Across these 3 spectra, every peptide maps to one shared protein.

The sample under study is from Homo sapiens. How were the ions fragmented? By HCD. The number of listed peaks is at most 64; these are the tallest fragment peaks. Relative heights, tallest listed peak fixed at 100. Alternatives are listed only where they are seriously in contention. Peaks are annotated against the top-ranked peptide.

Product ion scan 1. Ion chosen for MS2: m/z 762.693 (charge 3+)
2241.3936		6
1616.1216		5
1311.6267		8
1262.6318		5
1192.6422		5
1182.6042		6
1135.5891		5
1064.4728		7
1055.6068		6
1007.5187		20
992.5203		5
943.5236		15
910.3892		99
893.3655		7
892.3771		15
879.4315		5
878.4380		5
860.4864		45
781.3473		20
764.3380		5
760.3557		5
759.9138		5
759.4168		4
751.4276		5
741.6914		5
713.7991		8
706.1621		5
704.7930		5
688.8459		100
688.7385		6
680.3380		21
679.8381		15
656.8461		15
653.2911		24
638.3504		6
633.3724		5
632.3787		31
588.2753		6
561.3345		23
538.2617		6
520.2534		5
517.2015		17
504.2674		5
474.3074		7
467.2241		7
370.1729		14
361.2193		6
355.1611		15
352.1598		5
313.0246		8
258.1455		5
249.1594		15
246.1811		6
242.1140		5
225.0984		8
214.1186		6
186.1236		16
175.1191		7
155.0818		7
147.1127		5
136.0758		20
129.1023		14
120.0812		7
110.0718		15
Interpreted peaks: 175.1191 y1 +R, 361.2193 y3 +SV, 474.3074 y4 +L, 561.3345 y5 +S, 632.3787 y6 +A, 860.4864 y8 +VE, 1007.5187 y9 +M(ox), 504.2674 y9²⁺, 1135.5891 y10 +Q, 688.8459 y13²⁺ +PGS, 225.0984 b2 +HS, 467.2241 b4 +LE, 538.2617 b5 +A, 653.2911 b6 +D, 781.3473 b7 +Q, 910.3892 b8 +E, 1064.4728 b10 +PG, 713.7991 b13²⁺ +SQM(ox), 943.5236 y9-CH4SO, 656.8461 y13-CH4SO²⁺, 679.8381 y13-H2O²⁺, 680.3380 y13-NH3²⁺, 520.2534 b5-H2O, 892.3771 b8-H2O, 893.3655 b8-NH3, 704.7930 b13-H2O²⁺, 155.0818 int. PG, 242.1140 int. PGS, 355.1611 int. QEP, 370.1729 int. PGSQ, 110.0718 imm. H
Likeliest peptide: HSLEADQEPGSQM(ox)VEASLSVR
Confidence in the match: 0.99

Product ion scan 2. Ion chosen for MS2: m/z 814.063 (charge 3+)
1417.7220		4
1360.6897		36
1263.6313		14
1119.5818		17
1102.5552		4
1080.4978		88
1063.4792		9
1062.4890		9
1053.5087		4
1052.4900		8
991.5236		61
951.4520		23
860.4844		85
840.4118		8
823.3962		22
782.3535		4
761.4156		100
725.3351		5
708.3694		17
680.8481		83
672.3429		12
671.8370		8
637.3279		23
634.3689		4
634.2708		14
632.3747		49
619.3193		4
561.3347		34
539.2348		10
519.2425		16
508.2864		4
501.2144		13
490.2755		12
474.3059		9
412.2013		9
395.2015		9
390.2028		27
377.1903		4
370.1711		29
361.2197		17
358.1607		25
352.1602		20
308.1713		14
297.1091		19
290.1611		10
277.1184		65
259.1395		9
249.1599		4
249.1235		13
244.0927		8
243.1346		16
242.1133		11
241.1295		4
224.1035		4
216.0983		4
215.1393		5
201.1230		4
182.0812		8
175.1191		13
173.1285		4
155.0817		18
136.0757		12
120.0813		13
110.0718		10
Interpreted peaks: 175.1191 y1 +R, 361.2197 y3 +SV, 474.3059 y4 +L, 561.3347 y5 +S, 632.3747 y6 +A, 761.4156 y7 +E, 860.4844 y8 +V, 991.5236 y9 +M, 1119.5818 y10 +Q, 1263.6313 y12 +GS, 1360.6897 y13 +P, 680.8481 y13²⁺, 308.1713 b3 +GLH, 395.2015 b4 +S, 508.2864 b5 +L, 637.3279 b6 +E, 708.3694 b7 +A, 823.3962 b8 +D, 412.2013 b8²⁺, 951.4520 b9 +Q, 1080.4978 b10 +E, 725.3351 b14²⁺, 1102.5552 y10-NH3, 671.8370 y13-H2O²⁺, 290.1611 b3-H2O, 377.1903 b4-H2O, 490.2755 b5-H2O, 619.3193 b6-H2O, 1062.4890 b10-H2O, 1063.4792 b10-NH3, 155.0817 int. PG, 173.1285 int. SL-CO, 201.1230 int. SL, 215.1393 int. LE-CO, 216.0983 int. SQ, 224.1035 int. PGS-H2O, 242.1133 int. PGS, 243.1346 int. LE, 244.0927 int. DQ, 370.1711 int. PGSQ, 501.2144 int. PGSQM, 110.0718 imm. H, 672.3429 y13-H2O²⁺ isotope
Likeliest peptide: GLHSLEADQEPGSQMVEASLSVR
Confidence in the match: 0.99

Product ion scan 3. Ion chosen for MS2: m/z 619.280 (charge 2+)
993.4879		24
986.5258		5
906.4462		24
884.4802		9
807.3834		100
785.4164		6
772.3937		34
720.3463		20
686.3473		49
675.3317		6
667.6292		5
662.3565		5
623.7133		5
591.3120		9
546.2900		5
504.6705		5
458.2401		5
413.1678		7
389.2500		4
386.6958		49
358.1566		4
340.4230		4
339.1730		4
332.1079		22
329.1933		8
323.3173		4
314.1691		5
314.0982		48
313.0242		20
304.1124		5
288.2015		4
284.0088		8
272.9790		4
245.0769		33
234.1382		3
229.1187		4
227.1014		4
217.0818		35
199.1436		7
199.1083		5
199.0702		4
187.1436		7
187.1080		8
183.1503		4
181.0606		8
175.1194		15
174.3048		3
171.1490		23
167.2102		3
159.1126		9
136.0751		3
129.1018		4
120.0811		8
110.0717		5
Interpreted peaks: 175.1194 y1 +R, 288.2015 y2 +I, 389.2500 y3 +T, 591.3120 y5 +SD, 720.3463 y6 +E, 807.3834 y7 +S, 906.4462 y8 +V, 993.4879 y9 +S, 245.0769 b2 +DE, 332.1079 b3 +S, 314.0982 b3-H2O, 413.1678 b4-H2O, 217.0818 a2, 304.1124 a3, 159.1126 int. SV-CO, 187.1080 int. SV
Likeliest peptide: DESVSESDTIR
Confidence in the match: 0.99

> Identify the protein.
Kallikrein-4 (KLK4, Q9Y5K2).

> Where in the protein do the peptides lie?
GLHSLEADQEPGSQMVEASLSVR (82-104), HSLEADQEPGSQMVEASLSVR (84-104), DESVSESDTIR (123-133).

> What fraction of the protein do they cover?
Coverage = 34/254 residues = 13%.